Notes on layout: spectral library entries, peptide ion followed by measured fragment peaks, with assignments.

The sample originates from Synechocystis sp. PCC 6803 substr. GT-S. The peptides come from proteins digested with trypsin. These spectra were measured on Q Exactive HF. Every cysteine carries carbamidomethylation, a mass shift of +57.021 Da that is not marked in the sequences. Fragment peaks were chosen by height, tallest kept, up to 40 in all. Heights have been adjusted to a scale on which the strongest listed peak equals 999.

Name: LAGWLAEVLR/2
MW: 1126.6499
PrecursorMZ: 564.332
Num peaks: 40
157.134 269 a2
159.092 216 Imm-W
175.118 72 y1
185.129 302 b2
201.123 82
216.112 75 GW-CO internal
242.150 121 b3
244.108 174 GW internal
288.202 33 y2
315.144 61 AGW internal
325.152 39
331.234 31
357.191 70 GWL internal
371.174 33
387.272 78 y3
400.233 275 a4
410.240 27
428.229 220 b4
445.910 33
446.247 31
499.266 33
512.778 64
513.320 78 a5
516.315 159 y4
541.312 76 b5
562.307 331
587.351 795 y5
643.419 28
654.335 77
659.856 38
668.362 97
668.864 101
685.401 37
700.435 976 y6
783.383 40
855.539 29
886.513 190 y7
897.510 39
943.535 999 y8
1014.572 264 y9
Confidence: 99%

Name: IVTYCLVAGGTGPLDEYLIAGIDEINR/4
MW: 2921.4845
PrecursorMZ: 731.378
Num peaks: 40
213.160 156 b2
245.076 48 DE internal
289.161 71 y2
314.208 45 b3
326.173 42 PLD internal
402.246 86 y3
408.140 35 DEY internal
425.229 48
444.231 37 y8++
455.213 36 PLDE internal
531.288 183 y4
538.231 40 TYCL internal
619.289 84 b5-H2O
637.301 136 b5
646.315 429 y5
651.313 44
708.338 40
709.320 65
736.371 39
750.383 182 b6
759.399 160 y6
780.351 51
788.381 41
798.362 65
799.383 43
814.901 78
816.420 999 y7
831.442 60 b7-H2O
849.453 127 b7
887.457 746 y8
902.475 40 b8-H2O
920.488 52 b8
943.415 45
962.434 37
985.464 44
1000.542 289 y9
1056.500 59
1074.509 38
1113.626 106 y10
1276.693 54 y11
Confidence: 99%

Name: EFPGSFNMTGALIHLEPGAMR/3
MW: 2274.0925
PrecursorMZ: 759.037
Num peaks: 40
183.148 137
213.160 101
231.114 107
242.113 85 PGS internal
249.123 357 a2
260.196 96
277.117 113 b2
442.279 199
455.731 171 y8++
531.271 384 y5
613.806 109
618.805 157
633.344 86
643.415 115
660.312 209 y6
661.327 251
667.001 999 y19+++
683.368 171 y13++
734.865 84
749.393 97
771.474 202
773.388 264 y7
774.406 137
805.911 145 y15++
837.434 85
872.465 178
879.440 108 y16++
884.925 94
910.454 284 y8
922.956 109 y17++
923.471 115
951.469 177 y18++
976.452 106
999.997 249 y19++
1000.498 380 y19++ M+1
1023.546 109 y9
1026.486 84
1089.538 95
1146.659 90
1236.615 87
Confidence: 99%